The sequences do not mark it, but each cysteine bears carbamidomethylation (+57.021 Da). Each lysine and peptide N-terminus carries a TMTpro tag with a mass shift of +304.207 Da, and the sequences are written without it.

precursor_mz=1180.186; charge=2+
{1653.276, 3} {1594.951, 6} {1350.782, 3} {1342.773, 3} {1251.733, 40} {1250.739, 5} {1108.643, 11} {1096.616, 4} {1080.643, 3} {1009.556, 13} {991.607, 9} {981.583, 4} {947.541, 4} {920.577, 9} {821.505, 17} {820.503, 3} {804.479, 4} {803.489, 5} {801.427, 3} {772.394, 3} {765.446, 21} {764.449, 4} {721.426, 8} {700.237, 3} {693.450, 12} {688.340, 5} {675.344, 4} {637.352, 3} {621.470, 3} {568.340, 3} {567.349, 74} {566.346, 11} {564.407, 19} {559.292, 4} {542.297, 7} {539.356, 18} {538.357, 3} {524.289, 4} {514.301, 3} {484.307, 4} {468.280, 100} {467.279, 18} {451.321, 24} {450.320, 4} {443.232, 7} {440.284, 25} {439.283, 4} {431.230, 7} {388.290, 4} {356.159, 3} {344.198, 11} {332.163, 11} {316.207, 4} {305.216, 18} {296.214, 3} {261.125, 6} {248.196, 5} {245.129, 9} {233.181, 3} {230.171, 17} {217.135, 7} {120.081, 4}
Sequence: YVPTPFVPYAVQELK (0.99)
Elemental formula: C102[13C]14H177N19[15N]4O28 | Explained intensity: 73% | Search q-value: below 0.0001 | Protein: Glucose 1,6-bisphosphate synthase (Pgm2l1, Q8CAA7) | Precursor neutral mass: 2358.357 Da
Fragment matches:
468.280 → b1
567.349 → b2
1251.733 → y8
440.284 → a1
451.321 → y1
765.446 → b4
564.407 → y2
539.356 → a2
305.216 → intact tag
821.505 → y4
693.450 → y3
1108.643 → b7
332.163 → int(PYA)
344.198 → int(PFV)
245.129 → int(PF)
991.607 → y6
920.577 → y5
443.232 → int(PTPF)
217.135 → int(PF-28)
542.297 → int(PTPFV)
431.230 → int(VPYA)
261.125 → int(PY)
803.489 → y4-18
559.292 → int(PYAVQ)
804.479 → y4-17
120.081 → imm(F)
1080.643 → a7

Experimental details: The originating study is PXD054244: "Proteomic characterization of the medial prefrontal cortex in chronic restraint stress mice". Sample from Mus musculus. Sample conditions: material: medial prefrontal cortex. Proteolytic enzyme: trypsin. Measurements were performed with Orbitrap Fusion Lumos as the instrument.